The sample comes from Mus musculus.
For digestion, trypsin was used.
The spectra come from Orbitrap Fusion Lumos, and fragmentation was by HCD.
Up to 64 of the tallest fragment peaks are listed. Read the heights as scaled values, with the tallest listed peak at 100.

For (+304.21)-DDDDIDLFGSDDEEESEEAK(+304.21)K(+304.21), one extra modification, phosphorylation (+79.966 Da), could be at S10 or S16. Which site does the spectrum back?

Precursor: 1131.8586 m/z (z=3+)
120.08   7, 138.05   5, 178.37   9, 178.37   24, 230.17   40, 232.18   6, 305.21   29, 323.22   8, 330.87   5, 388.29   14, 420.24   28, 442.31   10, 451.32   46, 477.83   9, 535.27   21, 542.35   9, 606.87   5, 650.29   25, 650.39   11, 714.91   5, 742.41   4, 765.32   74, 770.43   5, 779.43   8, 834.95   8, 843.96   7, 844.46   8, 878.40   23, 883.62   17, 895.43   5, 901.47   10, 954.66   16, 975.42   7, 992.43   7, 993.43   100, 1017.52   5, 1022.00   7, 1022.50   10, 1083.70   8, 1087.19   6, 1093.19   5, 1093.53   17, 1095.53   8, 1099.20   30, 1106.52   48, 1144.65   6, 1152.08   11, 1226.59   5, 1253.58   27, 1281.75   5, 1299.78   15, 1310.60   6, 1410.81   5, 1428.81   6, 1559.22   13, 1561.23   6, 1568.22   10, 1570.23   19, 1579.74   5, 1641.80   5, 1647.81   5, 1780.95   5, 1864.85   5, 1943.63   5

The site turns out to be S10: (+304.21)-DDDDIDLFGS(+79.97)DDEEESEEAK(+304.21)K(+304.21). What is seen for y6^2 at 650.39, y10^2 at 901.47 and y6 at 1299.78 fits S10 and does not fit S16.

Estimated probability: 0.99
Identified fragments: immonium F = 120.08 | cleaved tag = 305.21 | b1 = 420.24 | y2^2 = 442.31 | y1 = 451.32 | y3^2 = 477.83 | b2 = 535.27 | y4^2 = 542.35 | y5^2 = 606.87 | b3 = 650.29 | y6^2 = 650.39 | y7^2 = 714.91 | b4 = 765.32 | y8-H2O^2 = 770.43 | y8^2 = 779.43 | y9-H2O^2 = 834.95 | y9^2 = 843.96 | y9^2 iso1 = 844.46 | b5 = 878.40 | y2 = 883.62 | y10^2 = 901.47 | y3 = 954.66 | b6-H2O = 975.42 | b6 = 993.43 | y13-H3PO4^2 = 1022.00 | y13-H3PO4^2 iso1 = 1022.50 | y4 = 1083.70 | y14-H3PO4^2 = 1095.53 | precursor-H3PO4^3 = 1099.20 | b7 = 1106.52 | y15-H3PO4^2 = 1152.08 | b8 = 1253.58 | y6 = 1299.78 | b9 = 1310.60 | y7-H2O = 1410.81 | y7 = 1428.81